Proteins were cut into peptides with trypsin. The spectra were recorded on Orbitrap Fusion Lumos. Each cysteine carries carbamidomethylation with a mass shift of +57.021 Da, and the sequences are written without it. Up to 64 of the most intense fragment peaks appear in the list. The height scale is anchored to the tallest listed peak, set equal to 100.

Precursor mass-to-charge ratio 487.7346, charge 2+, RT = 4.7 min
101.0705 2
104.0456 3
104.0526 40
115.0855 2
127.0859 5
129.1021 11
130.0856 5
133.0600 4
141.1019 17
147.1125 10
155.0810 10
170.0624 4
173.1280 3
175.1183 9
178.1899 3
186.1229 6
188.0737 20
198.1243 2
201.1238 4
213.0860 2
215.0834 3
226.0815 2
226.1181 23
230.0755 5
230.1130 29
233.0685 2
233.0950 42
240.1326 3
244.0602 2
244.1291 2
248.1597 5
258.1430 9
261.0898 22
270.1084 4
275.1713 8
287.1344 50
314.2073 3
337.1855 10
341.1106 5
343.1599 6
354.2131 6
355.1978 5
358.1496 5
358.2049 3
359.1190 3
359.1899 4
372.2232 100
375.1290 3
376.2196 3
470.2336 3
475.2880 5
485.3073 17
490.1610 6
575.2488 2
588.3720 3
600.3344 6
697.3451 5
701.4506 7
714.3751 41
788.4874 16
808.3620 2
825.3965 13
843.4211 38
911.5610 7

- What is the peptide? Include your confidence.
  MENDLPQK - near certain

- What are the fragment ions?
  101.0705: Imm-Q; 104.0526: Imm-M; 129.1021: y1-H2O; 130.0856: y1-NH3; 147.1125: y1; 198.1243: int. PQ-CO; 226.1181: int. PQ; 230.0755: int. ND; 233.0950: a2; 258.1430: y2-NH3; 261.0898: b2; 275.1713: y2; 341.1106: int. END-H2O; 343.1599: int. NDL; 354.2131: y3-H2O; 355.1978: y3-NH3; 359.1190: int. END; 372.2232: y3; 375.1290: b3; 485.3073: y4; 490.1610: b4; 600.3344: y5; 697.3451: y6-NH3; 714.3751: y6; 843.4211: y7